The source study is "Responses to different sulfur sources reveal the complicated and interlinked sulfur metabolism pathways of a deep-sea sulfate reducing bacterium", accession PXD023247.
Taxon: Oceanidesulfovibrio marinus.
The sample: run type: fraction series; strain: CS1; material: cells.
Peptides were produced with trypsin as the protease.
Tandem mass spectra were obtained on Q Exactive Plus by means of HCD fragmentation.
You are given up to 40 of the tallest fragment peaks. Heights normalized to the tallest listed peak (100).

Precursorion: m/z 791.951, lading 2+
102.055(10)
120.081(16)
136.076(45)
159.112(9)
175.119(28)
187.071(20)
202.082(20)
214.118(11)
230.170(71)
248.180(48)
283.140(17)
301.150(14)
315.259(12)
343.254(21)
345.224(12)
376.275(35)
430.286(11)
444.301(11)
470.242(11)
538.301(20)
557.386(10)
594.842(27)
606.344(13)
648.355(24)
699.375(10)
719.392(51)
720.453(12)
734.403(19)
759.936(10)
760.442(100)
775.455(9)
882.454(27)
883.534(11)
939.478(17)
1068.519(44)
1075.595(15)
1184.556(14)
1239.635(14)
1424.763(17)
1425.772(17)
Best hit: (tmt)-LTLYYPQEIGR as its M+1 isotope
P(correct): 80%
Lower-ranked matches: none of these (prob. 20%)
Observed mass: 1581.887 Da (M+1 peak)
Marked peaks:
| m/z | ion |
|---|---|
| 102.055 | imm E |
| 136.076 | imm Y |
| 175.119 | y1 |
| 230.170 | intact tag |
| 315.259 | a1 |
| 343.254 | b1 |
| 345.224 | y3 |
| 444.301 | b2 |
| 557.386 | b3 |
| 699.375 | y6 |
| 720.453 | b4 |
| 1239.635 | y10 |